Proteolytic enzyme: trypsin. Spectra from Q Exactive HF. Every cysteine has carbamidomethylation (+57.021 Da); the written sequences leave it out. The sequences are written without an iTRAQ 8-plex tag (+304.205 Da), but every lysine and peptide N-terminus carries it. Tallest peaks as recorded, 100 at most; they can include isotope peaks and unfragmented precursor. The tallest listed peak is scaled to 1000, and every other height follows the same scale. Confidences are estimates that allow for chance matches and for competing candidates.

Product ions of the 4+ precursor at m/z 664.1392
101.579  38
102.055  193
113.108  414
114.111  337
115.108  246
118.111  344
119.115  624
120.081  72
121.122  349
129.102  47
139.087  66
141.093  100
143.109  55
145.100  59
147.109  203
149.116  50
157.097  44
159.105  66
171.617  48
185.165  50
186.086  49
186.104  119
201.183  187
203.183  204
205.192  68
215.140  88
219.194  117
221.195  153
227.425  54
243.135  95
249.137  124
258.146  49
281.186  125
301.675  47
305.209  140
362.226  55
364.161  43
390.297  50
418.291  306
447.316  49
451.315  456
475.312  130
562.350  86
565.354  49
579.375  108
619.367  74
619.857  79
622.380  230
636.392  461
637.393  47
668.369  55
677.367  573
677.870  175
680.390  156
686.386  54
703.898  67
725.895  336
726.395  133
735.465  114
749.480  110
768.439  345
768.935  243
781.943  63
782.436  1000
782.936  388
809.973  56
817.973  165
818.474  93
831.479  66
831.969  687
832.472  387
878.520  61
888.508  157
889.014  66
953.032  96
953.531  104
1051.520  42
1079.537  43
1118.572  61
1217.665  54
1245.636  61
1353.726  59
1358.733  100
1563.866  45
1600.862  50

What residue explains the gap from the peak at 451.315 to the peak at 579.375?
The interval measures 128.060 and matches glutamine (Q), residue mass 128.059.

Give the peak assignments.
b11 2+: 782.436
b12 2+: 831.969
reporter ion: 119.115
b9 2+: 677.367
y3: 636.392
y1: 451.315
reporter ion: 113.108
b11 2+ isotope: 782.936
b12 2+ isotope: 832.472
reporter ion: 121.122
reporter ion: 118.111
reporter ion: 114.111
b10 2+: 725.895
b1: 418.291
reporter ion: 115.108
imm(E): 102.055
b9 2+ isotope: 677.870
b13 2+: 888.508
b3: 680.390
tag ion: 305.209
b10 2+ isotope: 726.395
y4: 749.480
y2: 579.375
b14 2+ isotope: 953.531
b14 2+: 953.032
internal IE: 243.135
internal LT: 215.140
y2-NH3: 562.350
b8 2+: 619.857
y3-NH3: 619.367
b13 2+ isotope: 889.014
y5: 878.520
b9: 1353.726
b9-H2O 2+: 668.369
a1: 390.297
internal GQ: 186.086
y3 isotope: 637.393
b11: 1563.866

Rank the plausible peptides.
IFDTSLTRDPLVIELGQK
Certainty: high, 99%

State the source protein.
peptidylprolyl isomerase (A0A8C2NF39), residues 235 to 252 (not unique: other genes encoding it, 3).